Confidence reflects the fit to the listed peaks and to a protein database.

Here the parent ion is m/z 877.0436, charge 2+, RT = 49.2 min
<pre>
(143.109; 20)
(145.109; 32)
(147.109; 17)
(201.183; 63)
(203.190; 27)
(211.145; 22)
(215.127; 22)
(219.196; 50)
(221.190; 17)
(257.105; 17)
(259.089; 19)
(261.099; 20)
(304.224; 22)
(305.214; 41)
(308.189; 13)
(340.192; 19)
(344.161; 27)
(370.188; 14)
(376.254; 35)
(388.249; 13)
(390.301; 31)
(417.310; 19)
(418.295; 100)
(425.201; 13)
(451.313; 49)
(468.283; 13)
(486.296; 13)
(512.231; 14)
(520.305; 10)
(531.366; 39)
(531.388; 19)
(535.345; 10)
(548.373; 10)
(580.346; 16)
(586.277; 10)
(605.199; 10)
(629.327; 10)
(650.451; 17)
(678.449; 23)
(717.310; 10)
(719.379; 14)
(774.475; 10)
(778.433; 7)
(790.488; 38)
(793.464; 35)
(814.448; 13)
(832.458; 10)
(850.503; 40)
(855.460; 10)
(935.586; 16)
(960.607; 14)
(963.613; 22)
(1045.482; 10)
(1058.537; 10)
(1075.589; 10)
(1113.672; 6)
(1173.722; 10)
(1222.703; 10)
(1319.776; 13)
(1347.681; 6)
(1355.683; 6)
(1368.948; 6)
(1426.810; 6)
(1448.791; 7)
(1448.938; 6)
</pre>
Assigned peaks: y1+ +K(itraq8) (451.313) | y4+ +PLE (790.488) | y6+ +GI (960.607) | y8+ +FD (1222.703) | b1+ +(itraq8)-I (418.295) | b2+ +L (531.388) | b3+ +F (678.449) | b4+ +D (793.464) | b5+ +G (850.503) | b8+ +IPL (1173.722) | a1+ (390.301) | a3+ (650.451) | cleaved tag (305.214)
Top hit: (itraq8)-ILFDGIPLEK(itraq8) (99%)
Modifications: an iTRAQ 8-plex tag on the N-terminus and an iTRAQ 8-plex tag on K10 | Formula: C69[13C]14H137N17[15N]2O21 | Monoisotopic mass: 1752.0647 Da | Precursor mass error: +4.5 ppm | Share of listed intensity explained: 33% | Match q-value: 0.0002

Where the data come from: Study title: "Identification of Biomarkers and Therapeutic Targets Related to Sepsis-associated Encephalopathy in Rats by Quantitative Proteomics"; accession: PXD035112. Species: Rattus norvegicus. The study looks for brain proteins altered in sepsis-associated encephalopathy in a rat model. Rats got cecal ligation and puncture (CLP) or sham surgery, whole brains were taken 24 h later, and pooled brain lysates from both groups were compared by isobaric-labelled quantitative proteomics. Whole brains (3 pooled per tube) lysed in SDS buffer, reduced, alkylated, trypsin digested, iTRAQ 8-plex labelled, high-pH reversed-phase fractionated into 12 fractions, nano-LC C18 with data-dependent acquisition on a TripleTOF 5600. Protein digestion was performed with trypsin. Instrument for these spectra: TripleTOF 5600.